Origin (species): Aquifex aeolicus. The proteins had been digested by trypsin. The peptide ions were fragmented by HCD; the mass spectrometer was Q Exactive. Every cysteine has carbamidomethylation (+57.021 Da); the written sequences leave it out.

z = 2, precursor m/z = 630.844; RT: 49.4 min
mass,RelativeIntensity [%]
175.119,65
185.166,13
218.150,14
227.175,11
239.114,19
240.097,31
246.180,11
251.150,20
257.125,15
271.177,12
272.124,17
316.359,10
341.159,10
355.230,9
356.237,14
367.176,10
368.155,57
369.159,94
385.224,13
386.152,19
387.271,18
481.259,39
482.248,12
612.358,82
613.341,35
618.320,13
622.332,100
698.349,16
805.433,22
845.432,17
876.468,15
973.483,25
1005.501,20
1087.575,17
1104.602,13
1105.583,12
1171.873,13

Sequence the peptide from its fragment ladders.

Precursor m/z 630.844, charge 2+, neutral mass 1259.673 Da.

In the y series, reading runs from the C-terminus and begins at water plus a proton (19.018):
y1 175.119: +156.101 = R
y 805.433: +630.314 = a gap that this step does not resolve
y 876.468: +71.035 = A
y 1005.501: +129.033 = E
Intact peptide (MH+) less the final y ion: 255.18 = a gap, perhaps R + V

We read the b series from the N-terminus, starting from a proton (1.007):
b 385.224: +384.217 = a gap that this step does not resolve
b 698.349: +313.125 = a gap that this step does not resolve
b 845.432: +147.083 = F
b 973.483: +128.051 = Q
Last b ion to MH+ minus water: 269.19 = a gap, perhaps L/I + R

The complement of y 805.433 lies 242.09 from b 698.349: a gap, perhaps N + Q
The complement of y 175.119 lies 113.09 from b 973.483: L/I

Reading, N- to C-terminus: <gap 255.18>EA<gap 242.09>FQLR (unresolved stretches are given as masses). I and L are not distinguished.

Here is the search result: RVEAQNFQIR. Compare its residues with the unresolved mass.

- RV: calculated 255.170, observed 255.18
- QN: calculated 242.102, observed 242.09
Total: 1259.673 Da calculated, 1259.673 Da from the precursor.

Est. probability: 99%
Peak labels: 175.119 is y1; 271.177 is y2-17; 385.224 is b3; 622.332 is precursor-17^2+; 698.349 is b6; 805.433 is y6; 845.432 is b7; 876.468 is y7; 973.483 is b8; 1005.501 is y8; 1104.602 is y9